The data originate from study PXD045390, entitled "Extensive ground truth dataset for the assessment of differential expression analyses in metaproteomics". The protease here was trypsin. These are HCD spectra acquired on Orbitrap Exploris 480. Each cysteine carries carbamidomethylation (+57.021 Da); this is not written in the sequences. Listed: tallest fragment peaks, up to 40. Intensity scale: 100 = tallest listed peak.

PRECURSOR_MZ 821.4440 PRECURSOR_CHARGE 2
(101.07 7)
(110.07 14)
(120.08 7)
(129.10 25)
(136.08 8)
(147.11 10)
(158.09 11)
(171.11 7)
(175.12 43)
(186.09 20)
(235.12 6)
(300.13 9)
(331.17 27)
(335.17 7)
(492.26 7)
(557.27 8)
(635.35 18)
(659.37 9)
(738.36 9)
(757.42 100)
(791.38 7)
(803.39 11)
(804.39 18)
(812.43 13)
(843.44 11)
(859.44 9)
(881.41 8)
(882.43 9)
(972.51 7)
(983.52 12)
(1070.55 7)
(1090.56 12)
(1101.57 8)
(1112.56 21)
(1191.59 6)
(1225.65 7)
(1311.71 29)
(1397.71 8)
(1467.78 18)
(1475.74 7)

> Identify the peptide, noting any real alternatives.
SSRPEILAEEIIER, 0.99

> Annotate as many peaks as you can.
- y1-17, 158.09
- y1, 175.12
- b3, 331.17
- b9(2+), 492.26
- b5, 557.27
- y5, 659.37
- p-18(2+), 812.43
- y7, 859.44
- b9, 983.52
- b10, 1112.56
- b11, 1225.65
- y11, 1311.71
- b13, 1467.78